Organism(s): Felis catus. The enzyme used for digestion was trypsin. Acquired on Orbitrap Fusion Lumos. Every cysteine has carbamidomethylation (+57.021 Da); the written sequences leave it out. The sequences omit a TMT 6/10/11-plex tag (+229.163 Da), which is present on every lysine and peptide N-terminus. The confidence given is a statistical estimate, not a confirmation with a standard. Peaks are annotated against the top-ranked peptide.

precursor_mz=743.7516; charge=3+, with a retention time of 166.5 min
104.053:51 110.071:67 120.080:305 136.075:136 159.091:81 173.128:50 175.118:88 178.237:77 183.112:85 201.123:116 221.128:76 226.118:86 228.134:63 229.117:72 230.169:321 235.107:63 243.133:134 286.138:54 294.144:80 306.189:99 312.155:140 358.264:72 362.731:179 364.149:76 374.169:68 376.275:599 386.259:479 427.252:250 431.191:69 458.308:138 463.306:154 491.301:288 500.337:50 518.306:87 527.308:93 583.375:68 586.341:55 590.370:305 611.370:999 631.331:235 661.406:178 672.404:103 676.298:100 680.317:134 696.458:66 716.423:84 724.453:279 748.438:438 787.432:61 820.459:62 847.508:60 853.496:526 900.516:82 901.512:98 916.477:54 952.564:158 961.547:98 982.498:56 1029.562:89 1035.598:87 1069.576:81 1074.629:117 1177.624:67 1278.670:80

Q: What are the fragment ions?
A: 120.08 -> Imm-F; 175.12 -> y1+; 230.17 -> intact tag; 286.14 -> internal N[+0.9840]GI; 358.26 -> a2+; 386.26 -> b2+; 458.31 -> y4+; 583.38 -> a4+; 611.37 -> b4+; 672.40 -> y6+; 696.46 -> a5+; 724.45 -> b5+; 787.43 -> y7+; 853.50 -> b6+; 900.52 -> y8+; 952.56 -> b7+; 1029.56 -> y9+; 1035.60 -> b8-H2O+

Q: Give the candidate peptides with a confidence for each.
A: GVPQIEVTFEIDVN[+0.9840]GILR 98%

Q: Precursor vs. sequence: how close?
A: A theoretical m/z of 743.7491 puts the error at +3.3 ppm.

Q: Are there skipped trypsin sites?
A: Missed sites: 0.

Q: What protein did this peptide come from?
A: 78 kDa glucose-regulated protein (HSPA5, A0ABI7ZXH2), residues 493 to 510.

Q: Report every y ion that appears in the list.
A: y1, y4, y6, y7, y8 and y9.